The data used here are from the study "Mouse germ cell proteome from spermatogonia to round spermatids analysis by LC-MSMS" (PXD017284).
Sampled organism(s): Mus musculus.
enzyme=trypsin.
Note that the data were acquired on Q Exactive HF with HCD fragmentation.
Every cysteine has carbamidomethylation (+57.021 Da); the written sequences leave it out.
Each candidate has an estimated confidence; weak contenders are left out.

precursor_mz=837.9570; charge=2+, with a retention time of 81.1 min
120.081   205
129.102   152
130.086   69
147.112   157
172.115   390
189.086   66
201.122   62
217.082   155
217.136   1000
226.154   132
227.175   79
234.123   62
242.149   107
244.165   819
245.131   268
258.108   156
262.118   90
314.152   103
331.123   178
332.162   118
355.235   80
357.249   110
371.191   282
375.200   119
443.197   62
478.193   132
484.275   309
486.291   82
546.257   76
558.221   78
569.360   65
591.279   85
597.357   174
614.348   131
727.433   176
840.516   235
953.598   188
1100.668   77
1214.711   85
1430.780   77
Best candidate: MLSENFILLQEIPK (very high)
Modified residues: none; Calculated monoisotopic mass: 1673.9062 Da; Precursor error: -4.0 ppm; Explained intensity: 89%; Backbone bonds with an ion: 12 of 13; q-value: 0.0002; Taxon: Mus musculus; Observed mass: 1673.899 Da
Ion assignments: 120.081 -> immonium F; 129.102 -> y1-18; 130.086 -> y1-17; 147.112 -> y1; 189.086 -> SE-28 internal; 201.122 -> LS internal; 217.082 -> SE internal; 217.136 -> a2; 226.154 -> y2-18; 227.175 -> IL internal; 234.123 -> NF-28 internal; 242.149 -> LQ internal; 244.165 -> y2; 245.131 -> b2; 258.108 -> QE internal; 262.118 -> NF internal; 314.152 -> b3-18; 331.123 -> SEN internal; 332.162 -> b3; 355.235 -> LLQ internal; 357.249 -> y3; 371.191 -> LQE internal; 375.200 -> NFI internal; 443.197 -> b4-18; 478.193 -> SENF internal; 484.275 -> LLQE internal; 486.291 -> y4; 558.221 -> b5-17; 614.348 -> y5; 727.433 -> y6; 840.516 -> y7; 953.598 -> y8; 1100.668 -> y9; 1214.711 -> y10; 1430.780 -> y12